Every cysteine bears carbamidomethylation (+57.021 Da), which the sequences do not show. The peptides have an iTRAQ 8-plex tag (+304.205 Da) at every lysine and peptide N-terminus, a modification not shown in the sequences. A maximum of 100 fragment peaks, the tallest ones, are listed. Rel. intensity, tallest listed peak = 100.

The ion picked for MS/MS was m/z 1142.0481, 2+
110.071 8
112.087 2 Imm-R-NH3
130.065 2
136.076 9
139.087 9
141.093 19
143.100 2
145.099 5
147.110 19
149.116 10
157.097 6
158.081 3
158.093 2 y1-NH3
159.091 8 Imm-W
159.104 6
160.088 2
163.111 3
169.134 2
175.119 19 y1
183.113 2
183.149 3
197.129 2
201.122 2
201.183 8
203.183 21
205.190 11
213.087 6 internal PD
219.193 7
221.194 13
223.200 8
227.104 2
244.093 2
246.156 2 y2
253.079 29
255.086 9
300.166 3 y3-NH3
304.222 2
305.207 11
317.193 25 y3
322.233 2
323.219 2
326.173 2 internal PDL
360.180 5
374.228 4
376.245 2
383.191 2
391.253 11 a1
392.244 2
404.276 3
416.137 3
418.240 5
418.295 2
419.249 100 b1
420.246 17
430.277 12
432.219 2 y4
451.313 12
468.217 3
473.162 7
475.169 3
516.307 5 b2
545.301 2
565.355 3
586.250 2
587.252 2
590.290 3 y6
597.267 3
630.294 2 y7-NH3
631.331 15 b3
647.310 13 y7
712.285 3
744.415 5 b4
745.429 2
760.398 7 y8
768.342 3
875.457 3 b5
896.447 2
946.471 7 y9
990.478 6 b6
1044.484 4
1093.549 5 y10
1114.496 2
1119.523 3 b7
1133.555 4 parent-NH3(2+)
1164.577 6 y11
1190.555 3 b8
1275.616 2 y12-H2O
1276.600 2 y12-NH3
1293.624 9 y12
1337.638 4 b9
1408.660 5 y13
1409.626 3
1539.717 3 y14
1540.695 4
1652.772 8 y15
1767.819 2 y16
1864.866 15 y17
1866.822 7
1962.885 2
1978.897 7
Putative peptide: NPDLMDEAFWIGGTDAAR
Confidence: firm, 99%
Other possibilities: none
Modifications: only the fixed ones
Bond coverage: 16 of 17
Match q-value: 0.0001
Protein's organism: Penaeus vannamei
Peptide ends: one end was not made by the enzyme
Residues whose order the peaks leave open: G13-T14

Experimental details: This one is from Penaeus vannamei. Sample conditions: material: hepatopancreas; treatment: white spot syndrome virus infection; time: 12 h post infection. The proteins had been digested by trypsin. The peptides were measured on Q Exactive HF.